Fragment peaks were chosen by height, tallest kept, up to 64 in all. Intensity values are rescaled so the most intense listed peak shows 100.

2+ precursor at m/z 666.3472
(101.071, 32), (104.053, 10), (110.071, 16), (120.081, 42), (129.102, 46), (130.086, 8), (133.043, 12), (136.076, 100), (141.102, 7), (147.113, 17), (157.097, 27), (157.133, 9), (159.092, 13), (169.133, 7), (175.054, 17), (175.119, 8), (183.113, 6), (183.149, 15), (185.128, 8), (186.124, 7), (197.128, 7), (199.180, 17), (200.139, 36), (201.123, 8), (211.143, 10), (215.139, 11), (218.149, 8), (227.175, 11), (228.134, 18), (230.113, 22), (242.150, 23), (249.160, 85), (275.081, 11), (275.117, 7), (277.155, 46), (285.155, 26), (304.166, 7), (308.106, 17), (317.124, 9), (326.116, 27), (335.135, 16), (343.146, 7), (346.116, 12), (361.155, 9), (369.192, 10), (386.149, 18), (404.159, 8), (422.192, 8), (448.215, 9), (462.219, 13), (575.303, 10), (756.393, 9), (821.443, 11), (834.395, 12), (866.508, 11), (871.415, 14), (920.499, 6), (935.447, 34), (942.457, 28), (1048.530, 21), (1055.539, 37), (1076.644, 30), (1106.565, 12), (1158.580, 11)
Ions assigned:
imm F: 120.08
y1-H2O: 129.10
y1-NH3: 130.09
imm Y: 136.08
y1: 147.11
a2: 249.16
b2: 277.16
y6: 756.39
y7: 871.42
y8: 942.46
y9: 1055.54
Candidate sequences:
  YLLADFDAYLK [0.99]
Theoretical neutral mass: 1330.6809 Da | Bonds covered: 5 of 10 | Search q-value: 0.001 | Observed mass: 1330.680 Da | Specificity: one end was not made by the enzyme | Residues whose order the peaks leave open: Y1-L2, F6-L10

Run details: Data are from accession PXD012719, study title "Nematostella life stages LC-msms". The biological material was derived from Nematostella vectensis. Protease: trypsin. These spectra were measured on Q Exactive. Peaks come from MaxQuant's processed lists, in which most multiply charged fragments are given as 1+.